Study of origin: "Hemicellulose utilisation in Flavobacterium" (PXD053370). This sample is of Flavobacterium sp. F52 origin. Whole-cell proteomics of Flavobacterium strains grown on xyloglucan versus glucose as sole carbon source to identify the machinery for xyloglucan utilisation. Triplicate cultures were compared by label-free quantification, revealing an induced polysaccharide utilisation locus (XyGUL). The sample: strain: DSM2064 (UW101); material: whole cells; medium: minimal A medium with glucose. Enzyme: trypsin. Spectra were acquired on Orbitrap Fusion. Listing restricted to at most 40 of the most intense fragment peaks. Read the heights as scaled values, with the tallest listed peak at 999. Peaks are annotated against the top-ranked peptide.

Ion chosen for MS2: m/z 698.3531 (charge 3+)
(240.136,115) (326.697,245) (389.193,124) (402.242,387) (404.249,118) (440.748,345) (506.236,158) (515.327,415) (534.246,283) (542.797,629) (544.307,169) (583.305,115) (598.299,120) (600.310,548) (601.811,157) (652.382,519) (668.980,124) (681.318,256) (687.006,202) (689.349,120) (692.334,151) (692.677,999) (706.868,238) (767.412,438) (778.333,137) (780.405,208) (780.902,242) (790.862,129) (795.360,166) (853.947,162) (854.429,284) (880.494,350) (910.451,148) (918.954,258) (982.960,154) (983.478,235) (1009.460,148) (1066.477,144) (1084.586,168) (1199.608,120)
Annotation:
ion	m/z
y3	402.242
y4	515.327
y5	652.382
y5^2	326.697
y6	767.412
y7	880.494
y7^2	440.748
y9	1084.586
y9^2	542.797
y10	1199.608
y10^2	600.310
y12^2	706.868
y13^2	780.405
y14^2	853.947
y16^2	982.960
b4	534.246
b5	681.318
b6	795.360
b8	1009.460
b9	1066.477
b15^2	910.451
b2-H2O	240.136
b6-NH3	778.333
p-NH3^3	692.677
y13^2 M+1	780.902
Rank 1: KEEFFNVN(deam)GFIDHIQVR (99%)
Elemental formula: C96H141N25O28
Monoisotopic mass: 2092.0378 Da
Intensity explained: 75%
Cleavages seen: 14 of 16
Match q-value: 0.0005
Order not fixed by the main ion series: V16-R17